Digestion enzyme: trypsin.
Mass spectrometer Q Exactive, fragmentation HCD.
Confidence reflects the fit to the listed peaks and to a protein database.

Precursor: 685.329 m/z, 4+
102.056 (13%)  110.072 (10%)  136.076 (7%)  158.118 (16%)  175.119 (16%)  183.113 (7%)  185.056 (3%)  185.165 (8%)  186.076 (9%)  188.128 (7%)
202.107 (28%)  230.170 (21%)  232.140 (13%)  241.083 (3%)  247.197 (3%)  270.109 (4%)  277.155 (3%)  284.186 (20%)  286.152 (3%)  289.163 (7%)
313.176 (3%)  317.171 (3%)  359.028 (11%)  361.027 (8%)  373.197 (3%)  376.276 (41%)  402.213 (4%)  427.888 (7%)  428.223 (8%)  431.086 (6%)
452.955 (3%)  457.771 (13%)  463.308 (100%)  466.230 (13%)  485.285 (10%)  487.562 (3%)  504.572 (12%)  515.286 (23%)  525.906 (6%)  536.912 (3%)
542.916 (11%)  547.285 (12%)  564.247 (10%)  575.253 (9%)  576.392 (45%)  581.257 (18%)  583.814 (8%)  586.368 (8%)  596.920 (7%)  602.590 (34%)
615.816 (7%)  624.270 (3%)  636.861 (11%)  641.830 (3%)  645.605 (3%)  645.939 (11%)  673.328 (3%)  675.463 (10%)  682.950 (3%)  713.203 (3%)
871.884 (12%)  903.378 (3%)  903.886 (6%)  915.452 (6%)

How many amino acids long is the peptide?
Length: 17 residues.

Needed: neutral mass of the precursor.
2737.287 Da, i.e. (m/z − 1.00728) × 4.

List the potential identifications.
[TMT6plex]-K[TMT6plex]M[Oxidation]EDDHDDDDDEEVISK[TMT6plex]
Conf.: 0.99

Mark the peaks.
imm E at 102.056; imm H at 110.072; whole tag at 230.170; y1 at 376.276; y2 at 463.308; b8(3+) at 487.562; b9(3+) at 525.906; b5(2+) at 547.285; b10(3+) at 564.247; y3 at 576.392; b11(3+) at 602.590; b6(2+) at 615.816; b12(3+) at 645.605; b7(2+) at 673.328; y4 at 675.463; y13-H2O(2+) at 871.884; b11(2+) at 903.378; b11(2+) M+1 at 903.886

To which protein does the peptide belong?
General transcription factor 3C polypeptide 1 (Gtf3c1, Q8K284), residues 342 to 358.